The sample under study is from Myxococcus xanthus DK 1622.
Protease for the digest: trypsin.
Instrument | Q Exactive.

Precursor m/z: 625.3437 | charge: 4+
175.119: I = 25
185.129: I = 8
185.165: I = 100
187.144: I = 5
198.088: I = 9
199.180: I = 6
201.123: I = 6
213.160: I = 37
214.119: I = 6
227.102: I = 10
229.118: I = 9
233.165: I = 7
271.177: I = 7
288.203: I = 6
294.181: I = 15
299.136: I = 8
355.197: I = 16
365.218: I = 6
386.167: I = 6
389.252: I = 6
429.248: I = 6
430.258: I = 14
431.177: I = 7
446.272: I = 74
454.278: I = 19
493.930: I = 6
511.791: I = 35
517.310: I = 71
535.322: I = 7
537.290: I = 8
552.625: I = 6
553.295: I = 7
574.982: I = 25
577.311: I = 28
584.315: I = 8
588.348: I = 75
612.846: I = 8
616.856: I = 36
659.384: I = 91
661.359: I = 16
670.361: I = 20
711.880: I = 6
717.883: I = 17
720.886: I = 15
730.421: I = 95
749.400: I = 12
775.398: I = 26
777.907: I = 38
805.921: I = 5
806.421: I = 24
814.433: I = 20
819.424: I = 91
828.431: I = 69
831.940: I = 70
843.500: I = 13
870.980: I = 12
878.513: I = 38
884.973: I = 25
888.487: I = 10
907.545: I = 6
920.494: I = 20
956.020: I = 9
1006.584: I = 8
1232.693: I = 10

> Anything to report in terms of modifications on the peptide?
No modifications to list.

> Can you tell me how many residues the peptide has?
Length: 25 residues.

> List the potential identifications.
1. GRRPILVDDMVSTGGTLAAAAGTLR (prob. 99%)

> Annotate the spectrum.
175.119 (y1), 185.129 (internal LA), 185.165 (internal LV-CO), 213.160 (internal LV), 214.119 (internal AAA), 271.177 (y2-NH3), 288.203 (y2), 389.252 (y3), 429.248 (y4-NH3), 446.272 (y4), 454.278 (b8++), 511.791 (b9++), 517.310 (y5), 552.625 (b16+++), 577.311 (b10++), 588.348 (y6), 659.384 (y7), 661.359 (b20+++), 670.361 (b12++), 711.880 (b13-H2O++), 720.886 (b13++), 730.421 (y8), 749.400 (b14++), 777.907 (b15++), 819.424 (b16-H2O++), 828.431 (b16++), 843.500 (y9), 884.973 (b17++), 907.545 (b8), 920.494 (b18++)

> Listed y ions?
y1, y2, y3, y4, y5, y6, y7, y8 and y9.

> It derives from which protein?
ribose-phosphate diphosphokinase (MXAN_7156, Q1CWF4), residues 213 to 237.

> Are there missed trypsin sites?
Cleavage was missed after R2, for a total of 1.

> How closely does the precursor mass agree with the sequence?
+0.9 ppm, based on a calculated m/z of 625.3431.